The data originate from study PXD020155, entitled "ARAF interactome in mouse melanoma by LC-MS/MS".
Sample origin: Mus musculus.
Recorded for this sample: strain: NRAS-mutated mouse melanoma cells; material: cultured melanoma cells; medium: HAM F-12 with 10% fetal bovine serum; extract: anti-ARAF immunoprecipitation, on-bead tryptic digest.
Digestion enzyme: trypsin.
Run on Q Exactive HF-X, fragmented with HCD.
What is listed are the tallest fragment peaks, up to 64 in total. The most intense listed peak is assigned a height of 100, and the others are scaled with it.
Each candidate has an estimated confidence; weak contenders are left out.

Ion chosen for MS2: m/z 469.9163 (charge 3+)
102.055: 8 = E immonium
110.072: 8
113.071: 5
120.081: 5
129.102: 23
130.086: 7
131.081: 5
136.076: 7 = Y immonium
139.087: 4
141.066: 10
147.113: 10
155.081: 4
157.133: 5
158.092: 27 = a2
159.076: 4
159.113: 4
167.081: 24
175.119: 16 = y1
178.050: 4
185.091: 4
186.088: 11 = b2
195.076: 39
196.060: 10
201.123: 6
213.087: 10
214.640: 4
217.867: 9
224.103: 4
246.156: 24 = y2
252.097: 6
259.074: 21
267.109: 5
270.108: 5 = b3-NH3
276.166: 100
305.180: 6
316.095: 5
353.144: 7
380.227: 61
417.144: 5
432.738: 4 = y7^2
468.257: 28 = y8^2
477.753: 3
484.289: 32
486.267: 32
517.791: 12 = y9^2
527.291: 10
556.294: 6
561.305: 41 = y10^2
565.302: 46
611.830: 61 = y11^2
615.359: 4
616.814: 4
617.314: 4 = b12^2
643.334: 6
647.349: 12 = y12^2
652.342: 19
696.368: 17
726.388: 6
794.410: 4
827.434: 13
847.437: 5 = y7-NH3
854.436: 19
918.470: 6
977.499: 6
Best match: NATSVAGRYIEAR
How sure: almost certain, 99%
Formula: C59H98N20O20
Calculated monoisotopic mass: 1406.7266 Da
Explained intensity: 29%
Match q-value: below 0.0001
Protein's organism: Mus musculus